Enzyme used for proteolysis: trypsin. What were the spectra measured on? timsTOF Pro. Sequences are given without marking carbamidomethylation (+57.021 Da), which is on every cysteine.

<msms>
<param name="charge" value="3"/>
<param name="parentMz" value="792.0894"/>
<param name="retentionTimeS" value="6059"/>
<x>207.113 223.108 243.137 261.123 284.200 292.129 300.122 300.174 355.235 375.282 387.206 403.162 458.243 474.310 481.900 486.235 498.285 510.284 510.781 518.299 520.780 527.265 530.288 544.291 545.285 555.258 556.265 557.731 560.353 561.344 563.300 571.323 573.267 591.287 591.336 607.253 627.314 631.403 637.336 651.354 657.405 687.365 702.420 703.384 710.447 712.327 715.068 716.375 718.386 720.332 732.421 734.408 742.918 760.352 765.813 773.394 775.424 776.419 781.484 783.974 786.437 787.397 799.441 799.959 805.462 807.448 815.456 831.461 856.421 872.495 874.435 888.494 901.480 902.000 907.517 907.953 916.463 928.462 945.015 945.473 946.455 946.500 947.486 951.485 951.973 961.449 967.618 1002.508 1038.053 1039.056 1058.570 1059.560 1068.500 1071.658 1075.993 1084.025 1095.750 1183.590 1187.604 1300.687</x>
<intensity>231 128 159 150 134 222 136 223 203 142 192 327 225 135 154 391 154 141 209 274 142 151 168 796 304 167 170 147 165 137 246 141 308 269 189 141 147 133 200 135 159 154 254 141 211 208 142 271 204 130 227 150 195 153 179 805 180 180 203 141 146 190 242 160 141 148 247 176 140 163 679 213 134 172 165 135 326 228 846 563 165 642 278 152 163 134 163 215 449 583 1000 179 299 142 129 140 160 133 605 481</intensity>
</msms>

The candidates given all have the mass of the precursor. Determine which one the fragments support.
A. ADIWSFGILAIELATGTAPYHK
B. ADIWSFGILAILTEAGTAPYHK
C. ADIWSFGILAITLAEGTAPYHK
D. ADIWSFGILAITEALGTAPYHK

Candidate A: ADIWSFGILAIELATGTAPYHK.

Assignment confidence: 0.99
Fragment matches: 544.291 y4, 716.375 y6, 773.394 y7, 387.206 y7++, 874.435 y8, 945.473 y9, 1058.570 y10, 1187.604 y11, 1300.687 y12, 742.918 y14++, 799.441 y15++, 901.480 y17++, 945.015 y18++, 1038.053 y19++, 486.235 b4, 573.267 b5, 720.332 b6, 527.265 y4-NH3, 856.421 y8-H2O, 928.462 y9-NH3, 520.780 y10-H2O++, 734.408 y14-NH3++, 555.258 b5-H2O, 458.243 a4, 292.129 internal-SFG, 355.235 internal-GILA